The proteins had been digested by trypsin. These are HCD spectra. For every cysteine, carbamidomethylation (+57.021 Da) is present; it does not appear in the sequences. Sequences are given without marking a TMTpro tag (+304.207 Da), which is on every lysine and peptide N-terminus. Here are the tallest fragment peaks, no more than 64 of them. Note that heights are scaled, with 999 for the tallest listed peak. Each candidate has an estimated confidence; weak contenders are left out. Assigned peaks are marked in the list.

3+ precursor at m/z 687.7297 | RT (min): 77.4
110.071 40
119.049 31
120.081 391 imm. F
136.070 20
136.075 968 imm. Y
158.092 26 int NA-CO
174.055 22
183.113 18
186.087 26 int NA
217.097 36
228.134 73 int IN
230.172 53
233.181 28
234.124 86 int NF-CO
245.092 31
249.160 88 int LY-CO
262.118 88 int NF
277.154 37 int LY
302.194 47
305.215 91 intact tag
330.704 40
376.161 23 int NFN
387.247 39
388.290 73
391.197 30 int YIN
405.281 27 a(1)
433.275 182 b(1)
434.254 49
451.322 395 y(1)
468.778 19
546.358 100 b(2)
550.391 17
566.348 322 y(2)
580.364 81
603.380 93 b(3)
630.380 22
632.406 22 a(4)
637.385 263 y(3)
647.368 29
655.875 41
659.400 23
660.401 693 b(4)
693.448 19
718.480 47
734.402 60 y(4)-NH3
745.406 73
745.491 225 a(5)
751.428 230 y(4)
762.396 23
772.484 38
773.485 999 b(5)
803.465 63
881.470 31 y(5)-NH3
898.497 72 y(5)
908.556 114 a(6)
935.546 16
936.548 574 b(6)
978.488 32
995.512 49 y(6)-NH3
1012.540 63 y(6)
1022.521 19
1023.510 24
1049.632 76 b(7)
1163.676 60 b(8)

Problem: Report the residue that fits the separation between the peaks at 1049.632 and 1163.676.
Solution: The step is 114.044; asparagine (N) has residue mass 114.043 and matches it.

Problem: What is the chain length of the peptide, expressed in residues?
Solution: 13 residues.

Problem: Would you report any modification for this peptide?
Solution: None.

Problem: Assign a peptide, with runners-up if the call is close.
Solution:
* QLGGLYINFNADK (confidence 99%)